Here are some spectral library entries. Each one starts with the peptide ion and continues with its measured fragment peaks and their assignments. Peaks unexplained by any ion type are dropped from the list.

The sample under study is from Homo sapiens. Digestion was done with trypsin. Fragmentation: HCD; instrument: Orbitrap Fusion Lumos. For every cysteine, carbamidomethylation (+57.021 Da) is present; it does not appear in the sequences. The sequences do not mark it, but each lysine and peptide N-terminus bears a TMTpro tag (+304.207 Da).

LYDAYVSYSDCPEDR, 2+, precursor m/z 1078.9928
Mz: 136.076 | y: 3 | ann: Y immonium
Mz: 175.119 | y: 38 | ann: y1
Mz: 290.145 | y: 13 | ann: y2
Mz: 305.214 | y: 9 | ann: whole tag
Mz: 390.303 | y: 14 | ann: a1
Mz: 418.298 | y: 33 | ann: b1
Mz: 499.214 | y: 11 | ann: y4-NH3
Mz: 516.241 | y: 17 | ann: y4
Mz: 581.362 | y: 10 | ann: b2
Mz: 659.245 | y: 7 | ann: y5-NH3
Mz: 676.271 | y: 100 | ann: y5
Mz: 696.389 | y: 38 | ann: b3
Mz: 739.430 | y: 4 | ann: a4
Mz: 767.425 | y: 20 | ann: b4
Mz: 878.329 | y: 7 | ann: y7
Mz: 902.495 | y: 8 | ann: a5
Mz: 930.489 | y: 22 | ann: b5
Mz: 1001.558 | y: 4 | ann: a6
Mz: 1029.557 | y: 18 | ann: b6
Mz: 1041.394 | y: 6 | ann: y8
Mz: 1069.985 | y: 3 | ann: prec-H2O++
Mz: 1098.576 | y: 4 | ann: b7-H2O
Mz: 1116.586 | y: 7 | ann: b7
Mz: 1128.424 | y: 21 | ann: y9
Mz: 1227.495 | y: 9 | ann: y10
Mz: 1390.557 | y: 10 | ann: y11
Mz: 1461.593 | y: 42 | ann: y12
Mz: 1481.712 | y: 10 | ann: b10
Mz: 1576.621 | y: 8 | ann: y13
Mz: 1739.682 | y: 11 | ann: y14
Chance of being right: 99%

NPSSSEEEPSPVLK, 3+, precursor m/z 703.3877
Mz: 157.097 | y: 13 | ann: int(PS-CO)
Mz: 167.081 | y: 8 | ann: int(PS-H2O)
Mz: 169.133 | y: 41 | ann: int(PV-CO)
Mz: 185.092 | y: 9 | ann: int(PS)
Mz: 197.128 | y: 12 | ann: int(PV)
Mz: 241.082 | y: 10 | ann: int(EE-H2O)
Mz: 259.092 | y: 9 | ann: int(EE)
Mz: 305.214 | y: 7 | ann: whole tag
Mz: 380.766 | y: 46 | ann: y4++
Mz: 381.213 | y: 6 | ann: int(PSPV)
Mz: 419.258 | y: 59 | ann: b1
Mz: 424.282 | y: 8 | ann: y5++
Mz: 451.320 | y: 67 | ann: y1
Mz: 472.809 | y: 12 | ann: y6++
Mz: 564.404 | y: 100 | ann: y2
Mz: 603.342 | y: 19 | ann: b3
Mz: 663.473 | y: 21 | ann: y3
Mz: 672.364 | y: 9 | ann: b4-H2O
Mz: 690.374 | y: 20 | ann: b4
Mz: 759.396 | y: 12 | ann: b5-H2O
Mz: 760.525 | y: 62 | ann: y4
Mz: 777.406 | y: 14 | ann: b5
Mz: 847.557 | y: 15 | ann: y5
Mz: 906.448 | y: 28 | ann: b6
Mz: 944.610 | y: 38 | ann: y6
Mz: 1035.491 | y: 30 | ann: b7
Mz: 1136.537 | y: 11 | ann: a8
Mz: 1164.533 | y: 58 | ann: b8
Mz: 1348.617 | y: 7 | ann: b10
Chance of being right: 99%

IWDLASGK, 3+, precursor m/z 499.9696
Mz: 117.066 | y: 2 | ann: int(SG-CO)
Mz: 145.061 | y: 1 | ann: int(SG)
Mz: 159.091 | y: 4 | ann: W immonium
Mz: 226.163 | y: 1 | ann: y1++
Mz: 254.674 | y: 1 | ann: y2++
Mz: 298.190 | y: 2 | ann: y3++
Mz: 302.113 | y: 4 | ann: int(WD)
Mz: 305.214 | y: 5 | ann: whole tag
Mz: 324.703 | y: 2 | ann: y4-H2O++
Mz: 390.303 | y: 5 | ann: a1
Mz: 418.298 | y: 24 | ann: b1
Mz: 451.320 | y: 15 | ann: y1
Mz: 508.341 | y: 29 | ann: y2
Mz: 577.363 | y: 2 | ann: y3-H2O
Mz: 595.373 | y: 35 | ann: y3
Mz: 604.377 | y: 6 | ann: b2
Mz: 648.400 | y: 5 | ann: y4-H2O
Mz: 666.410 | y: 9 | ann: y4
Mz: 719.404 | y: 100 | ann: b3
Mz: 804.494 | y: 2 | ann: a4
Mz: 832.488 | y: 14 | ann: b4
Mz: 903.525 | y: 2 | ann: b5
Chance of being right: 99%

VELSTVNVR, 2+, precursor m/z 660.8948
Mz: 175.118 | y: 82 | ann: y1
Mz: 305.214 | y: 25 | ann: whole tag
Mz: 371.203 | y: 36 | ann: y3-NH3
Mz: 376.287 | y: 28 | ann: a1
Mz: 404.282 | y: 64 | ann: b1
Mz: 533.325 | y: 48 | ann: b2
Mz: 646.409 | y: 32 | ann: b3
Mz: 651.888 | y: 40 | ann: prec-H2O++
Mz: 675.377 | y: 31 | ann: y6
Mz: 733.441 | y: 33 | ann: b4
Mz: 788.462 | y: 89 | ann: y7
Mz: 816.478 | y: 48 | ann: b5-H2O
Mz: 834.489 | y: 58 | ann: b5
Mz: 915.546 | y: 18 | ann: b6-H2O
Mz: 917.504 | y: 100 | ann: y8
Mz: 933.556 | y: 22 | ann: b6
Mz: 1047.600 | y: 40 | ann: b7
Chance of being right: 99%

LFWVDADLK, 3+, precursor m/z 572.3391
Mz: 120.081 | y: 13 | ann: F immonium
Mz: 159.091 | y: 34 | ann: W immonium
Mz: 302.098 | y: 9 | ann: int(DAD)
Mz: 305.214 | y: 10 | ann: whole tag
Mz: 418.298 | y: 43 | ann: b1
Mz: 451.320 | y: 100 | ann: y1
Mz: 564.404 | y: 43 | ann: y2
Mz: 565.367 | y: 87 | ann: b2
Mz: 679.431 | y: 26 | ann: y3
Mz: 723.452 | y: 20 | ann: a3
Mz: 750.468 | y: 9 | ann: y4
Mz: 751.446 | y: 70 | ann: b3
Mz: 865.495 | y: 10 | ann: y5
Mz: 965.540 | y: 13 | ann: b5
Mz: 1151.605 | y: 8 | ann: b7
Chance of being right: 99%

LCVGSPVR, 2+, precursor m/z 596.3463
Mz: 175.119 | y: 100 | ann: y1
Mz: 305.214 | y: 18 | ann: whole tag
Mz: 354.213 | y: 73 | ann: y3-NH3
Mz: 371.240 | y: 26 | ann: y3
Mz: 390.304 | y: 23 | ann: a1
Mz: 418.299 | y: 50 | ann: b1
Mz: 515.293 | y: 22 | ann: y5
Mz: 578.329 | y: 60 | ann: b2
Mz: 587.341 | y: 18 | ann: prec-H2O++
Mz: 614.362 | y: 26 | ann: y6
Mz: 677.398 | y: 26 | ann: b3
Mz: 734.420 | y: 35 | ann: b4
Mz: 774.392 | y: 64 | ann: y7
Mz: 793.456 | y: 26 | ann: a5
Mz: 803.439 | y: 38 | ann: b5-H2O
Mz: 821.451 | y: 91 | ann: b5
Mz: 1017.563 | y: 16 | ann: b7
Chance of being right: 99%